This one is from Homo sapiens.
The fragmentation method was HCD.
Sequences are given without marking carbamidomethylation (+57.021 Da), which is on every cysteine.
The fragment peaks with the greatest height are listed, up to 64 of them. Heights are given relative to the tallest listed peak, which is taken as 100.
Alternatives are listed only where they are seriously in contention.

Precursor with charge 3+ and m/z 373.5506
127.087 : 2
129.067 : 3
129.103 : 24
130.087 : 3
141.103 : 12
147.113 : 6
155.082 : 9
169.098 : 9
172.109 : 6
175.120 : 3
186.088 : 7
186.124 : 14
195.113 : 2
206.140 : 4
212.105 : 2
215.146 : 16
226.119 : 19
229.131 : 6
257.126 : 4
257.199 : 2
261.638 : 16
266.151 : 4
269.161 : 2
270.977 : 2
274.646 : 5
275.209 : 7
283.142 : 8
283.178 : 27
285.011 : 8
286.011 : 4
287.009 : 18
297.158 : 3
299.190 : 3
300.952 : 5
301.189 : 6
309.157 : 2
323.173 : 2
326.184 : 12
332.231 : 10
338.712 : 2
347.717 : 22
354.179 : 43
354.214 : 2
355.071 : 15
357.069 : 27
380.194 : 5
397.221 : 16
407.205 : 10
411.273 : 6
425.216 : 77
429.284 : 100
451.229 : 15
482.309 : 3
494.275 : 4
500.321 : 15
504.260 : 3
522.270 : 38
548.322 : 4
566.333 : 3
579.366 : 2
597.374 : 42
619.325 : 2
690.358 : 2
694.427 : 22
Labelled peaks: 147.113 [y1 +K], 275.209 [y2 +K], 332.231 [y3 +G], 429.284 [y4 +P], 215.146 [y4++], 500.321 [y5 +A], 597.374 [y6 +P], 299.190 [y6++], 694.427 [y7 +P], 347.717 [y7++], 169.098 [b2 +AP], 226.119 [b3 +G], 297.158 [b4 +A], 354.179 [b5 +G], 425.216 [b6 +A], 522.270 [b7 +P], 619.325 [b8 +P], 690.358 [b9 +A], 129.103 [y1-H2O], 130.087 [y1-NH3], 257.199 [y2-H2O], 411.273 [y4-H2O], 407.205 [b6-H2O], 504.260 [b7-H2O], 141.103 [a2], 269.161 [a4], 326.184 [a5], 397.221 [a6], 494.275 [a7], 127.087 [internal PG-CO], 129.067 [internal GA], 155.082 [internal PG], 186.088 [internal GAG], 186.124 [internal GK], 195.113 [internal PP], 257.126 [internal GAGA], 266.151 [internal APP], 283.142 [internal PGAG], 283.178 [internal PGK], 323.173 [internal GAPP], 354.214 [internal APGK], 451.229 [internal PGAGAP], 548.322 [internal PPAPGK]
Proposed sequence: APGAGAPPAPGKK (good, 95%)
Chemical formula: C50H83N15O14
Calculated monoisotopic mass: 1117.6244 Da
Precursor error: +5.0 ppm
Bonds covered: 11 of 12